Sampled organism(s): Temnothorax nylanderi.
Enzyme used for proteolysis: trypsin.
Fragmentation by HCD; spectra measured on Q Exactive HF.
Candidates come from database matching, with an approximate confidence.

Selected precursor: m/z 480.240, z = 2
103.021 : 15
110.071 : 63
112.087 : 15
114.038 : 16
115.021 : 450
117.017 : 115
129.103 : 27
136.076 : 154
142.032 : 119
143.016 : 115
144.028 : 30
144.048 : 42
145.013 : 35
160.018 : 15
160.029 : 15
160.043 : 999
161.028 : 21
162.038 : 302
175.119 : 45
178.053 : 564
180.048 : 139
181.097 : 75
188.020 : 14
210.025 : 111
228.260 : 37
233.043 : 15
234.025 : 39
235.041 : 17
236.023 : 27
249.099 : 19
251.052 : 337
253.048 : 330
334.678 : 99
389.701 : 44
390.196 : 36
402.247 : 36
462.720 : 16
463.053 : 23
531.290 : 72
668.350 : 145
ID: YQHEINR
Certainty: 90%
Chemical formula: C41H62N14O13
Matched intensity: 15%
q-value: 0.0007
Order not fixed by the main ion series: Y1-Q2, I5-N6
What each peak is: 175.119 is y1, 402.247 is y3, 531.290 is y4, 668.350 is y5, 334.678 is y5^2, 389.701 is y6-18^2, 390.196 is y6-17^2, 110.071 is imm H, 112.087 is imm R-17, 136.076 is imm Y